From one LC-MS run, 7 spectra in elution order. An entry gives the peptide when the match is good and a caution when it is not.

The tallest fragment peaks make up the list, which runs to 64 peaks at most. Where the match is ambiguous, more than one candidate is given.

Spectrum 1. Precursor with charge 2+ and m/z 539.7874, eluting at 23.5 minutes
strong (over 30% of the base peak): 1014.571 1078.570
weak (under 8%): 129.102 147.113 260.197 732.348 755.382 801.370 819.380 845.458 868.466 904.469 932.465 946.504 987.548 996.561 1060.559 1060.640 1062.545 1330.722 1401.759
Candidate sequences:
- RM[Oxidation]VTGNGSLK - 90%
Precursor mass error: +0.2 ppm | Cleavages seen: 3 of 9
What each peak is:
129.102	y1-H2O
147.113	y1
260.197	y2
732.348	b7
755.382	b8-CH4SO
801.370	b8-H2O
819.380	b8
868.466	b9-CH4SO
904.469	a9
932.465	b9
1078.570	prec

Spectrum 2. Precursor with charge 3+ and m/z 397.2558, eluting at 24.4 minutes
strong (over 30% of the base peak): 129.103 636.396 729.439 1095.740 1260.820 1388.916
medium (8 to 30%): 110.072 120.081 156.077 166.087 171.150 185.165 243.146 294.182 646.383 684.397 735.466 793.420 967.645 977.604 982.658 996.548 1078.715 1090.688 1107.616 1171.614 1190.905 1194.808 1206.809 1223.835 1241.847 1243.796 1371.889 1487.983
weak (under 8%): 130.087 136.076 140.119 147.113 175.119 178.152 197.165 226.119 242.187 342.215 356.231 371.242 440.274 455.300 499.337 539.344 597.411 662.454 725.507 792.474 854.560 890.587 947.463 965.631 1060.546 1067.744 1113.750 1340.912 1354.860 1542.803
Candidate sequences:
- VLNKVPVKHR - 99%
Precursor mass error: +0.1 ppm | Cleavages seen: 7 of 9
What each peak is:
110.072	imm H
175.119	y1
185.165	a2
440.274	y3
455.300	b4
539.344	y4
636.396	y5
735.466	y6
977.604	y8
1090.688	y9

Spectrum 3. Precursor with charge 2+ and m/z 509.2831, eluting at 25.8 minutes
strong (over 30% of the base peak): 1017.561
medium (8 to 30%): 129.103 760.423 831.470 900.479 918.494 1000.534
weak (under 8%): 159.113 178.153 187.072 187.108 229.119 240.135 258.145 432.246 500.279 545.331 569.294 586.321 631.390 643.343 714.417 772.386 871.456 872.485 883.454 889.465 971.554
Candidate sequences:
- KESQIKGEV - 99%
Precursor mass error: +1.4 ppm | Cleavages seen: 6 of 8
What each peak is:
229.119	y2-H2O
240.135	b2-H2O
258.145	b2
432.246	y4
500.279	prec-H2O 2+
545.331	y5
569.294	b5-NH3
586.321	b5
714.417	b6
760.423	y7
871.456	y8-H2O
872.485	a8
883.454	b8-NH3
889.465	y8
900.479	b8
1017.561	prec

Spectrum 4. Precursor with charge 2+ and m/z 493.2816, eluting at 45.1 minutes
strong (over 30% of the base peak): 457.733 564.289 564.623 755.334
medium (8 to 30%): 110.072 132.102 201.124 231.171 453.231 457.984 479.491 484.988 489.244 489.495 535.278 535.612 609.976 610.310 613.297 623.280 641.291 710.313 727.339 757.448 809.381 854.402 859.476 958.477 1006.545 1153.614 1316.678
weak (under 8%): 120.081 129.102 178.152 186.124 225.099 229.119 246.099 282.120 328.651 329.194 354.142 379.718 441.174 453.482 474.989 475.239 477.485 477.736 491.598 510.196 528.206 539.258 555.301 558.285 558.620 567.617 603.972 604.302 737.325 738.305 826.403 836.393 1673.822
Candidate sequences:
- VEATVKPEL - 35%
What each peak is:
132.102	y1
201.124	a2
229.119	b2
757.448	y7

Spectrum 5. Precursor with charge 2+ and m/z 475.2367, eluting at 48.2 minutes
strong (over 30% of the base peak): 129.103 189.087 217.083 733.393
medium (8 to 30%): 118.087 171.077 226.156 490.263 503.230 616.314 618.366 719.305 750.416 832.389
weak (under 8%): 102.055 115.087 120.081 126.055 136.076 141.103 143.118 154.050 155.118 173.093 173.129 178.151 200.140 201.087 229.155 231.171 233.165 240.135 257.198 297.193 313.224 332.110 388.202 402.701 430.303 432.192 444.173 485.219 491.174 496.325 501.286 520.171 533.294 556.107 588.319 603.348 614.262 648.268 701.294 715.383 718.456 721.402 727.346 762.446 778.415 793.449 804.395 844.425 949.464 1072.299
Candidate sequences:
- SEDGMKALV - 99%
Precursor mass error: +0.2 ppm | Cleavages seen: 6 of 8
What each peak is:
102.055	imm E
118.087	y1
189.087	a2
217.083	b2
231.171	y2
313.224	KAL internal
332.110	b3
388.202	GMKA internal
430.303	y4
432.192	DGMK internal
520.171	b5
618.366	y6
648.268	b6
701.294	b7-H2O
715.383	y7-H2O
719.305	b7
733.393	y7
804.395	a8
832.389	b8
844.425	y8-H2O
949.464	prec

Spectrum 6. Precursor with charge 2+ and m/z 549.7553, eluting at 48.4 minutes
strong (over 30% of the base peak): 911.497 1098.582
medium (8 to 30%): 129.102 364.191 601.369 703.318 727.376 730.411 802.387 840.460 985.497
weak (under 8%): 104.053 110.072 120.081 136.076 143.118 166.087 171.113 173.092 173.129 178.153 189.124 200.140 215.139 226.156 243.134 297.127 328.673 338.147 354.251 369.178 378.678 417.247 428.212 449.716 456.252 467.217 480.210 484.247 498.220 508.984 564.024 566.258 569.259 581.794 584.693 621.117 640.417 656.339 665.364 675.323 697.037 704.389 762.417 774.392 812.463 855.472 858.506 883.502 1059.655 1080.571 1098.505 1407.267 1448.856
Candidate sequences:
- AEHLDHVMF - 90%
Precursor mass error: -0.3 ppm | Cleavages seen: 6 of 8
What each peak is:
104.053	imm M
110.072	imm H
120.081	imm F
166.087	y1
173.092	a2
297.127	y2
338.147	b3
449.716	y7 2+
467.217	b8 2+
566.258	b5
675.323	a6
703.318	b6
774.392	a7
802.387	b7
1098.505	prec

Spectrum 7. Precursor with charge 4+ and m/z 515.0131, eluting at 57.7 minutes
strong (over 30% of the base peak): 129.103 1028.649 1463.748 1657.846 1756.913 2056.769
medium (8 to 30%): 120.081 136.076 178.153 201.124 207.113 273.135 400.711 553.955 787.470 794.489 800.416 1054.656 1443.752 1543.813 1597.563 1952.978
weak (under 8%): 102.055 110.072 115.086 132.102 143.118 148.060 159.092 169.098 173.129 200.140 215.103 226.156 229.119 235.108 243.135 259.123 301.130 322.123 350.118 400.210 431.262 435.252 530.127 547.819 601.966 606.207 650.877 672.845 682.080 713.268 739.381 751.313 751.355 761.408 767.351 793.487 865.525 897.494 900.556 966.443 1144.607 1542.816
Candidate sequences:
- NWVDVVKHLSKTGSKDDE - 90%
Precursor mass error: +0.4 ppm | Cleavages seen: 8 of 17
What each peak is:
102.055	imm E
110.072	imm H
148.060	y1
159.092	imm W
273.135	a2
301.130	b2
672.845	y12 2+
751.313	y7
966.443	y9
1443.752	y13
1542.816	y14
1657.846	y15
1756.913	y16

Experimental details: The sample material stems from Homo sapiens. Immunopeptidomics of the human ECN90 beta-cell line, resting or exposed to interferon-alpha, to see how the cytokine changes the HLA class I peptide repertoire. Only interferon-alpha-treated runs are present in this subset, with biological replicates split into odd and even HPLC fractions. Conditions of this sample: strain: ECN90 beta-cell line; material: pancreatic beta cells; treatment: interferon-alpha; fraction: odd HPLC fractions pool. Digestion enzyme: none used. Spectra from Q Exactive HF.